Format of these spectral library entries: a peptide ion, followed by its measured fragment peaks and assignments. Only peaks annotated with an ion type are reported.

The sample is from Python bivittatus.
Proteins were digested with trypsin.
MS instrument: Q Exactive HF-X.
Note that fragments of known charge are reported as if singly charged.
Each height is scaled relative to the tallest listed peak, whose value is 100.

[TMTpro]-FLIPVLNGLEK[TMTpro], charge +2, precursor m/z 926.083
120.081 = 21 "F immonium"
169.134 = 5 "internal-PV-CO"
197.128 = 5 "internal-PV"
305.214 = 21 "tag ion"
424.287 = 11 "a1"
451.319 = 61 "y1"
452.283 = 42 "b1"
537.371 = 7 "a2"
562.352 = 3 "y2-H2O"
565.367 = 89 "b2"
580.362 = 14 "y2"
650.455 = 14 "a3"
678.450 = 92 "b3"
693.445 = 5 "y3"
750.468 = 14 "y4"
847.484 = 3 "y5-NH3"
864.511 = 17 "y5"
874.571 = 10 "b5"
977.592 = 15 "y6"
987.656 = 4 "b6"
1155.702 = 4 "y8-H2O"
1156.689 = 9 "y8-NH3"
1173.716 = 100 "y8"
1286.801 = 8 "y9"
1399.884 = 4 "y10"
Posterior probability: 99%

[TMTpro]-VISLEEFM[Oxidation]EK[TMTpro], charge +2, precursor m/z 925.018
120.081 = 15 "F immonium"
305.214 = 50 "tag ion"
376.288 = 38 "a1"
404.283 = 100 "b1"
451.320 = 71 "y1"
517.367 = 46 "b2"
562.352 = 7 "y2-H2O"
580.362 = 29 "y2"
604.399 = 32 "b3"
663.400 = 24 "y3-CH4SO"
689.488 = 5 "a4"
699.473 = 7 "b4-H2O"
717.484 = 19 "b4"
727.398 = 7 "y3"
810.470 = 21 "y4-CH4SO"
846.526 = 36 "b5"
874.465 = 11 "y4"
939.511 = 17 "y5-CH4SO"
975.569 = 40 "b6"
1003.512 = 9 "y5"
1068.555 = 15 "y6-CH4SO"
1094.642 = 20 "a7"
1122.636 = 28 "b7"
1132.549 = 9 "y6"
1181.635 = 12 "y7-CH4SO"
1205.674 = 11 "b8-CH4SO"
1245.640 = 5 "y7"
1268.671 = 31 "y8-CH4SO"
1332.667 = 10 "y8"
1334.716 = 8 "b9-CH4SO"
1381.755 = 24 "y9-CH4SO"
1398.721 = 7 "b9"
1445.751 = 9 "y9"
1849.028 = 85 "prec"
Posterior probability: 99%

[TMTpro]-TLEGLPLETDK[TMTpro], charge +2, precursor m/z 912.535
183.149 = 2 "internal-LP-CO"
211.144 = 2 "internal-LP"
305.214 = 17 "tag ion"
340.187 = 1 "internal-PLE"
378.267 = 3 "a1"
406.262 = 19 "b1"
451.320 = 42 "y1"
491.352 = 2 "a2"
501.336 = 2 "b2-H2O"
519.346 = 11 "b2"
556.263 = 3 "internal-PLETD"
566.347 = 8 "y2"
620.393 = 3 "a3"
648.389 = 19 "b3"
667.395 = 16 "y3"
705.410 = 34 "b4"
790.500 = 21 "a5"
796.437 = 9 "y4"
818.495 = 54 "b5"
909.522 = 2 "y5"
915.548 = 2 "b6"
988.566 = 5 "y6-H2O"
1006.574 = 72 "y6"
1028.632 = 6 "b7"
1119.656 = 4 "y7"
1157.673 = 8 "b8"
1176.680 = 14 "y8"
1305.727 = 5 "y9"
1373.751 = 10 "b10"
1418.803 = 3 "y10"
1824.060 = 100 "prec"
Posterior probability: 99%

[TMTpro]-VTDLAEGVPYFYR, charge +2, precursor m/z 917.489
112.087 = 12 "R-NH3 immonium"
120.081 = 50 "F immonium"
136.076 = 40 "Y immonium"
158.092 = 11 "y1-NH3"
175.119 = 72 "y1"
305.214 = 100 "tag ion"
376.288 = 34 "a1"
404.282 = 65 "b1"
468.225 = 12 "y3-NH3"
505.331 = 15 "b2"
620.357 = 59 "b3"
728.340 = 21 "y5-NH3"
733.440 = 17 "b4"
745.365 = 14 "y5"
804.480 = 23 "b5"
901.459 = 26 "y7"
990.539 = 26 "b7"
1030.500 = 34 "y8"
1089.607 = 31 "b8"
1101.539 = 26 "y9"
Posterior probability: 99%